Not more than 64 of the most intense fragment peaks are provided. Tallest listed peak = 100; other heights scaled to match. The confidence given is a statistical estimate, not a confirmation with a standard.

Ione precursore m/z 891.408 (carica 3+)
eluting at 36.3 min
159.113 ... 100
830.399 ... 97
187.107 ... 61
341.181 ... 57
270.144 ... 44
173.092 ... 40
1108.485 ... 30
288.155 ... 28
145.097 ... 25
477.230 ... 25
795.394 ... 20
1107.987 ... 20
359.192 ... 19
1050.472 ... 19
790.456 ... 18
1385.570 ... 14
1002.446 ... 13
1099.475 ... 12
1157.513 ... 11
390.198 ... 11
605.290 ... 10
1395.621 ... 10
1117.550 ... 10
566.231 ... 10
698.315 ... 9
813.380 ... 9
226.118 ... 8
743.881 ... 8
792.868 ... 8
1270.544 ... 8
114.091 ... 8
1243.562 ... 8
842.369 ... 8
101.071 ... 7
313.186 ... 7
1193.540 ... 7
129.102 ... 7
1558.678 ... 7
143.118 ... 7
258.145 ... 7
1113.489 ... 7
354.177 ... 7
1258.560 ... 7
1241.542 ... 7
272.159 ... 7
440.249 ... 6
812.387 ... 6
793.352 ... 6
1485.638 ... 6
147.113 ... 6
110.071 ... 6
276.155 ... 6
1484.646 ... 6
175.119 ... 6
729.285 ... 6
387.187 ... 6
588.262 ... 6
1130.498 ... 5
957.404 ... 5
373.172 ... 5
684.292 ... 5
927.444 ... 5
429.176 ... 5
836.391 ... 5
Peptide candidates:
  SVTAVDGNEQLYHQQGDPQQSNEK - 99%
Elemental formula: C110H170N34O44
Monoisotopic mass: 2671.2110 Da
Explained intensity: 81%
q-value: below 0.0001
Species: Drosophila melanogaster
Precursor neutral mass: 2671.202 Da
Annotation:
101.071	imm. Q
110.071	imm. H
129.102	y1-H2O
145.097	internal TA-CO
147.113	y1
159.113	a2
173.092	internal TA
187.107	b2
226.118	internal PQ
258.145	y2-H2O
270.144	b3-H2O
272.159	internal VTA
276.155	y2
288.155	b3
341.181	b4-H2O
354.177	internal PQQ
359.192	b4
373.172	y3-NH3
387.187	internal TAVD
390.198	y3
440.249	b5-H2O
477.230	y4
588.262	y5-NH3
605.290	y5
684.292	internal PQQSNE
698.315	y12 2+
812.387	y7-H2O
813.380	y7-NH3
830.399	y7
836.391	y14 2+
1002.446	y9
1050.472	y18 2+
1099.475	y19-NH3 2+
1107.987	y19 2+
1108.485	y19 2+ iso1
1113.489	y10-NH3
1130.498	y10
1157.513	y20 2+
1241.542	y11-NH3
1243.562	y22 2+
1258.560	y11
1395.621	y12
1558.678	y13

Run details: Sample species: Drosophila melanogaster. The proteins underwent trypsin digestion. Instrument = Q Exactive; fragmentation = HCD.